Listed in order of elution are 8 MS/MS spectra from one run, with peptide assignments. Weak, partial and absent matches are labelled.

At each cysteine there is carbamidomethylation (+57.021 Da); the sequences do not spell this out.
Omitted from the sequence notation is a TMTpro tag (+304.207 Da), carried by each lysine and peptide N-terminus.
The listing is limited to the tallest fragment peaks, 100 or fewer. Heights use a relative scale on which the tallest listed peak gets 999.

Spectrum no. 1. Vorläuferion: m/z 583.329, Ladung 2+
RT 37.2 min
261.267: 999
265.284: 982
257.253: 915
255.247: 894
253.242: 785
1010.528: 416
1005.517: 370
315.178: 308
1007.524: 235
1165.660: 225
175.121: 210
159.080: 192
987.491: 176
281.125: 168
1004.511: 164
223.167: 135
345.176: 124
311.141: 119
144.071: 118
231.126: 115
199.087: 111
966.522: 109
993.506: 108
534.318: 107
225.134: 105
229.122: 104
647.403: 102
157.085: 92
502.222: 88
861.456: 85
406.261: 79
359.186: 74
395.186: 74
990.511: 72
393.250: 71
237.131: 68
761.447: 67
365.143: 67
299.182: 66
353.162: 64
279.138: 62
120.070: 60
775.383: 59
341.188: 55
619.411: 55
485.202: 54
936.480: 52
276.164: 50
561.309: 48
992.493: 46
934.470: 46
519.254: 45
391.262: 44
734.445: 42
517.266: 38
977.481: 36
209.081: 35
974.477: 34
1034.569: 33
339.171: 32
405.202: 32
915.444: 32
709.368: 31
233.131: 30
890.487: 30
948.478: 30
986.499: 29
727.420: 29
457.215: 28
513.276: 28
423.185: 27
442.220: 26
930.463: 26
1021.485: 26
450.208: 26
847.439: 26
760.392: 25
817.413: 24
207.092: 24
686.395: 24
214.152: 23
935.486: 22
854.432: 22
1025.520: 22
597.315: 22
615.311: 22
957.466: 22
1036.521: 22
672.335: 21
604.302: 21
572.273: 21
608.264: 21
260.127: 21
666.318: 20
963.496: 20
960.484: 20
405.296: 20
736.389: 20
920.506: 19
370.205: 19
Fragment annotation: 175.121 (y1+ +R), 276.164 (y2+ +T), 405.202 (y3+ +E), 519.254 (y4+ +N), 260.127 (y4++), 760.392 (y6+ +QL), 406.261 (b1+ +T), 534.318 (b2+ +Q), 647.403 (b3+ +L), 761.447 (b4+ +N), 890.487 (b5+ +E), 502.222 (y4-NH3+), 615.311 (y5-NH3+), 619.411 (a3+)
Rank 1: TQLNETR (confidence 90%)
Bond coverage: 6 of 6

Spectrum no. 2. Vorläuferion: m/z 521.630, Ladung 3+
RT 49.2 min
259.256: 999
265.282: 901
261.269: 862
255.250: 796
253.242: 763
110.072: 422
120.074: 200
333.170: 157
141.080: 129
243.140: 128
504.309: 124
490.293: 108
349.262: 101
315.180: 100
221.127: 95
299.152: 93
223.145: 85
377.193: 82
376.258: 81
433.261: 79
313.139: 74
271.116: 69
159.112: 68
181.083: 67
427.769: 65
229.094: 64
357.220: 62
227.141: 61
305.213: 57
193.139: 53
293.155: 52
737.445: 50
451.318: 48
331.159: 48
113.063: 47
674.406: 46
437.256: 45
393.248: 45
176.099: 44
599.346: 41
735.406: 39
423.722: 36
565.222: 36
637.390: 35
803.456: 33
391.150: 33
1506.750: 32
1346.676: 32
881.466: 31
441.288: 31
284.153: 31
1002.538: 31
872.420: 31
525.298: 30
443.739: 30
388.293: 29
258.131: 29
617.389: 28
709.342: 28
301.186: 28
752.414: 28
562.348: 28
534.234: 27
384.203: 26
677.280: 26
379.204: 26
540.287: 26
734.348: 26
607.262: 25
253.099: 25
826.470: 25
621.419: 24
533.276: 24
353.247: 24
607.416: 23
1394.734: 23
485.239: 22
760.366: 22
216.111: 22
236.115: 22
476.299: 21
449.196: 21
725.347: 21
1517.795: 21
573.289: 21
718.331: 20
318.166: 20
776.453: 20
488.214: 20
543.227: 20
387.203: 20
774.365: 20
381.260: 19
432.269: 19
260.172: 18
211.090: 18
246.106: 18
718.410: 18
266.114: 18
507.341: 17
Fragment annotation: 451.318 (y1+ +K), 637.390 (y3+ +EG), 752.414 (y4+ +D), 376.258 (b1+ +A), 504.309 (b2+ +Q), 617.389 (b3+ +L), 674.406 (b4+ +G), 110.072 (H immonium), 305.213 (whole tag)
Rank 1: AQLGHDEGK (confidence 90%)
Bond coverage: 7 of 8

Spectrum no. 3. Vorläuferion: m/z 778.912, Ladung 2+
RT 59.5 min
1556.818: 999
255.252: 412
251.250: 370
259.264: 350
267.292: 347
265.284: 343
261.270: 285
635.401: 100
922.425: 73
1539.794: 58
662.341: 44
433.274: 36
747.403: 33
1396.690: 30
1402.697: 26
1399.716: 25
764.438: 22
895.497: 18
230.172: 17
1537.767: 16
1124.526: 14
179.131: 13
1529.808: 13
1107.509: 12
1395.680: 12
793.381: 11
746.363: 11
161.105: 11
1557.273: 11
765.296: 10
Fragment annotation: 635.401 (y3+ +PSK), 764.438 (y4+ +E), 895.497 (y5+ +M), 433.274 (b1+ +Q), 662.341 (b3+ +ND), 793.381 (b4+ +M), 922.425 (b5+ +E), 1107.509 (y7-NH3+), 1556.818 (p+)
Rank 1: QNDMEPSK (confidence 90%)
Bond coverage: 4 of 7

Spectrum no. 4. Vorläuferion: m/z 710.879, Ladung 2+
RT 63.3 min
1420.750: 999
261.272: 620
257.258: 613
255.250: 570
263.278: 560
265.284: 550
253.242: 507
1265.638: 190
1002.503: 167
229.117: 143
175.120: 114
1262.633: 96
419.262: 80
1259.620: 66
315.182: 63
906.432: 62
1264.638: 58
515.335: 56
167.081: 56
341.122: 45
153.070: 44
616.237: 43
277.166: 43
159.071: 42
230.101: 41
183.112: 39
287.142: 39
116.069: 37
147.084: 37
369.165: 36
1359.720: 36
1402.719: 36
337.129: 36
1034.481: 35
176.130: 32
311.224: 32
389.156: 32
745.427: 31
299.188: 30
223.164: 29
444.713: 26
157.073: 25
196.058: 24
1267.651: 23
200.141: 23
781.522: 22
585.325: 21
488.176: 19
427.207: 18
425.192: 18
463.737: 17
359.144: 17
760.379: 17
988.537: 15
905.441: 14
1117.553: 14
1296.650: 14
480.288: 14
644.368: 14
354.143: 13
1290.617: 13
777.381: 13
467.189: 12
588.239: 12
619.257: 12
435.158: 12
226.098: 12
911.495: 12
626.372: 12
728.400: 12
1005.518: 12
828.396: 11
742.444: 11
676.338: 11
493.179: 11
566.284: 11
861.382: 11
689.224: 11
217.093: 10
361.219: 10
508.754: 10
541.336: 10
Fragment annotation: 175.120 (y1+ +R), 515.335 (y4+ +QVL), 644.368 (y5+ +E), 745.427 (y6+ +T), 905.441 (y7+ +C), 1002.503 (y8+ +P), 419.262 (b1+ +N), 676.338 (b3+ +PC), 777.381 (b4+ +T), 906.432 (b5+ +E), 1034.481 (b6+ +Q), 626.372 (y5-H2O+), 728.400 (y6-NH3+), 444.713 (y7-NH3++), 1420.750 (p+)
Rank 1: NPCTEQVLR (confidence 90%)
Bond coverage: 7 of 8

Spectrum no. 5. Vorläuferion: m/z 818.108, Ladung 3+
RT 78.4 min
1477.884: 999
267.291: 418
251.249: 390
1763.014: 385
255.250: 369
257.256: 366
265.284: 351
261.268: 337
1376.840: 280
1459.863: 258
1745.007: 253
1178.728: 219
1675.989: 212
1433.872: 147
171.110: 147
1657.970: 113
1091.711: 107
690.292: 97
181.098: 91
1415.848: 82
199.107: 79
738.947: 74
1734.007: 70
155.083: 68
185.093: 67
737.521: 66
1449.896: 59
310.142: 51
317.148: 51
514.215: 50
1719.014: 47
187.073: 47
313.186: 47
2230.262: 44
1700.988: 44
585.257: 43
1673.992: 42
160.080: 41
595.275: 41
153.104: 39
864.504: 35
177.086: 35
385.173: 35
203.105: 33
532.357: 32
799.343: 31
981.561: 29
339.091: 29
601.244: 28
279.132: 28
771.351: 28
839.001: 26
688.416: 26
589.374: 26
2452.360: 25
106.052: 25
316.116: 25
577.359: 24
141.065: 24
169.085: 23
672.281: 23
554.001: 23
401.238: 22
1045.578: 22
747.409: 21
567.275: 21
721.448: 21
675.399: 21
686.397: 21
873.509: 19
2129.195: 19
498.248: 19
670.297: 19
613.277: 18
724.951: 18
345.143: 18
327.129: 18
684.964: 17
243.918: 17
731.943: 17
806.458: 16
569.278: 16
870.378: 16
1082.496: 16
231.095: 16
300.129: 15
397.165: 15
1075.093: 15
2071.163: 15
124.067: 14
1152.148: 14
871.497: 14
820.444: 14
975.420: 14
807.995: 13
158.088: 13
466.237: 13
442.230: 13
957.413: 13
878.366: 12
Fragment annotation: 177.086 (y2+ +AS), 690.292 (y7+), 878.366 (y9+ +TS), 975.420 (y10+ +P), 737.521 (b1+ +K), 1091.711 (b5+), 1178.728 (b6+ +S), 1376.840 (b8+ +PT), 1477.884 (b9+ +T), 1675.989 (b11+ +PT), 1763.014 (b12+ +S), 1045.578 (b15++ +PTE), 345.143 (y4-H2O+), 672.281 (y7-H2O+), 957.413 (y10-H2O+), 1459.863 (b9-H2O+), 1657.970 (b11-H2O+), 1745.007 (b12-H2O+), 873.509 (b12-NH3++), 2129.195 (b16-H2O+), 1449.896 (a9+), 385.173 (PTEG internal), 442.230 (PASVS internal), 514.215 (PTEGE internal), 613.277 (PTSPTE internal)
Rank 1: KPASVSPTTPTSPTEGEAS (confidence 99%)
Bond coverage: 10 of 18

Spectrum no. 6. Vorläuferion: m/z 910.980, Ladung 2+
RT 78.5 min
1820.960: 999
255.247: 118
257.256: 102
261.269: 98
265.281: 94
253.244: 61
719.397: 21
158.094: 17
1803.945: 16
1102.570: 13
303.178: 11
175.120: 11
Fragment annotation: 175.120 (y1+ +R), 303.178 (y2+ +Q), 1102.570 (y10+), 719.397 (b4+), 158.094 (y1-NH3+), 1820.960 (p+)
Rank 1: SQQAPLAFQAGDQR (confidence 60%)

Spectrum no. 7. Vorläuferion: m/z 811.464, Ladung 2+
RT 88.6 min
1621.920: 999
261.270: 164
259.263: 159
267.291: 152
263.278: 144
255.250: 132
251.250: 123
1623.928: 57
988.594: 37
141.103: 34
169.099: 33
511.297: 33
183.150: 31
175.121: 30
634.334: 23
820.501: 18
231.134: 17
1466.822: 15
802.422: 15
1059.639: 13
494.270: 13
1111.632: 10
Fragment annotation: 175.121 (y1+ +R), 511.297 (y5+), 820.501 (y8+ +PLV), 988.594 (y10+ +PA), 1059.639 (y11+ +A), 634.334 (b3+ +EEA), 802.422 (b5+ +PA), 1111.632 (b8+ +PLV), 494.270 (y5-NH3+), 1621.920 (p+)
Rank 1: EEAPAPLVPPAAR (confidence 90%)
Bond coverage: 5 of 12

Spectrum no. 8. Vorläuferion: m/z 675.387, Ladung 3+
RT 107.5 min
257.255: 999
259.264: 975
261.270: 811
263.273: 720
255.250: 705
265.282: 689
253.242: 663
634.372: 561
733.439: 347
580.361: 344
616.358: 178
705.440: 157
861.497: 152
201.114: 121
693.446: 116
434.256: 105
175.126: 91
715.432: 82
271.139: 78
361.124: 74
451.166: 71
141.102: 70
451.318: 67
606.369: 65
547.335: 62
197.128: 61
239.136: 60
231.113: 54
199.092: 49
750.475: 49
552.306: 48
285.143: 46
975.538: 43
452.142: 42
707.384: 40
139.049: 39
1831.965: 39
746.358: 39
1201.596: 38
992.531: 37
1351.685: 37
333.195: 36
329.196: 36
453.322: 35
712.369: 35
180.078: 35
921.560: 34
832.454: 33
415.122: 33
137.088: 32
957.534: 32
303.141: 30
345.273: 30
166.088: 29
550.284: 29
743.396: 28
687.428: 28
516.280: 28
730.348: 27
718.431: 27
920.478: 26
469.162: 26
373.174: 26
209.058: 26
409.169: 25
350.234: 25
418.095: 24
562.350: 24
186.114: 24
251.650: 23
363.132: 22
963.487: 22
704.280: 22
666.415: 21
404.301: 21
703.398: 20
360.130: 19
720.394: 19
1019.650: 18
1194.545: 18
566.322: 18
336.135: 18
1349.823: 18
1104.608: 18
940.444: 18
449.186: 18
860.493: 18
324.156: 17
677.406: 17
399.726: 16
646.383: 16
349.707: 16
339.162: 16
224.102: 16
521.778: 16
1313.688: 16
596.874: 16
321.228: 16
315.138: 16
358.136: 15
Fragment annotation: 451.318 (y1+ +K), 580.361 (y2+ +E), 693.446 (y3+ +I), 921.560 (y5+ +DL), 434.256 (b1+ +E), 547.335 (b2+ +L), 634.372 (b3+ +S), 733.439 (b4+ +V), 861.497 (b5+ +Q), 975.538 (b6+ +N), 562.350 (y2-H2O+), 616.358 (b3-H2O+), 715.432 (b4-H2O+), 957.534 (b6-H2O+), 1201.596 (b8-NH3+), 1313.688 (b9-H2O+), 705.440 (a4+), 358.136 (NQD internal)
Rank 1: ELSVQNQDLIEK (confidence 99%)
Bond coverage: 10 of 11

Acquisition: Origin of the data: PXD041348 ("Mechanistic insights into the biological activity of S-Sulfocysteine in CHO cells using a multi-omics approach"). The biological source of the sample is Cricetulus griseus. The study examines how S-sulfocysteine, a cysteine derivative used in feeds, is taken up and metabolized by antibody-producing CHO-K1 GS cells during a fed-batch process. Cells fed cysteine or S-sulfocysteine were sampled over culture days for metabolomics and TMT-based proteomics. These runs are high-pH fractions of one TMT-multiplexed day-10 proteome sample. Sample conditions: run type: fraction series; strain: CHO-K1 GS; material: cells; extract: tryptic peptides, high pH reversed-phase fraction; fraction: fraction 2. The digesting enzyme was trypsin. Instrument | timsTOF Pro.